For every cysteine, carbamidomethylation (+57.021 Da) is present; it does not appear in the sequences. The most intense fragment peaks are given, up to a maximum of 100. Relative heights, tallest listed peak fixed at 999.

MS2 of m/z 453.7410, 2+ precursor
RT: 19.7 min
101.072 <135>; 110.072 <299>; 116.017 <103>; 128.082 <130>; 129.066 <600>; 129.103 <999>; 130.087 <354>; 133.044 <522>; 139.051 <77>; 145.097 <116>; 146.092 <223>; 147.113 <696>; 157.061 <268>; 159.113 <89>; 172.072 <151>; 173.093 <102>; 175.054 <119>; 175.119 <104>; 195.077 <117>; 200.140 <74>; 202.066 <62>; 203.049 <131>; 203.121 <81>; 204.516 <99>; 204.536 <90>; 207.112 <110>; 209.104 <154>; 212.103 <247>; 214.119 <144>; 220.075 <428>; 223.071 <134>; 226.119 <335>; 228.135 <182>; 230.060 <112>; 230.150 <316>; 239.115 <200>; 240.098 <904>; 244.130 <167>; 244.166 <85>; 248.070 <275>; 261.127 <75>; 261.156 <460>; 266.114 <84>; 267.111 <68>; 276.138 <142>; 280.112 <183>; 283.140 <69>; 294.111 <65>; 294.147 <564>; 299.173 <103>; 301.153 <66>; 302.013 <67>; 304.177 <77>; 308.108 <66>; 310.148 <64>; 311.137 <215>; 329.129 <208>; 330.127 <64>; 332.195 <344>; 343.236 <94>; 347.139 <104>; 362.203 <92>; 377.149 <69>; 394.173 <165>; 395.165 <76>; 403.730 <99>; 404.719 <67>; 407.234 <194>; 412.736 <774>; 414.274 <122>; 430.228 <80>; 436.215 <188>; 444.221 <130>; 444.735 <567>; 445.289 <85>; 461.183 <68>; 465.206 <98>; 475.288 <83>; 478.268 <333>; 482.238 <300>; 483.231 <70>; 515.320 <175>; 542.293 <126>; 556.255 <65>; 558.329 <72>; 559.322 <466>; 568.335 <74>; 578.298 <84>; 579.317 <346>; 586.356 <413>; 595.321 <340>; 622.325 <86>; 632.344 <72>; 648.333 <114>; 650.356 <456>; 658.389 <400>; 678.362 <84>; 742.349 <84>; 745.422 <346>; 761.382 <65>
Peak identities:
  147.113 y1
  294.147 y2
  407.234 y3
  478.268 y4
  579.317 y5
  650.356 y6
  129.103 y1-H2O
  130.087 y1-NH3
  230.150 y2-CH4SO
  276.138 y2-H2O
  343.236 y3-CH4SO
  414.274 y4-CH4SO
  515.320 y5-CH4SO
  586.356 y6-CH4SO
  632.344 y6-H2O
  761.382 y7-NH3
  239.115 b2-H2O
  240.098 b2-NH3
  310.148 b3-H2O
  311.137 b3-NH3
  482.238 b5-H2O
  595.321 b6-H2O
  742.349 b7-H2O
  101.072 a1
  444.735 p-H2O++
  226.119 int ATA-H2O
  244.130 int ATA
  283.140 int QAT-H2O
  301.153 int QAT
Plausible peptides:
- QQATAIM(ox)K (confidence 0.99)
Modifications: oxidation on M7; Chemical formula: C37H67N11O13S; Calculated monoisotopic mass: 905.4641 Da; Mass error: +3.7 ppm; Explained intensity: 43%; Bond coverage: 6 of 7; Protein: Myozenin-2 (MYOZ2, Q9NPC6); Protein positions: 13-20; Taxon: Homo sapiens; Neutral mass: 905.467 Da; Stretches of unproven order: none
Likely interfering peptide: CSVNLANK, 2+, precursor 453.23. Ions: b2 248.070, y2 261.156, y3 332.195, b3 347.139, b4 461.183, y5 559.322, y6 658.389, y7 745.422

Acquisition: Derived from Homo sapiens. Experimental condition: run type: pooled QC; method: Q Exactive HF-X, label-free data-dependent acquisition, unfractionated. Proteins were cut into peptides with trypsin. The peptide ions were fragmented by HCD.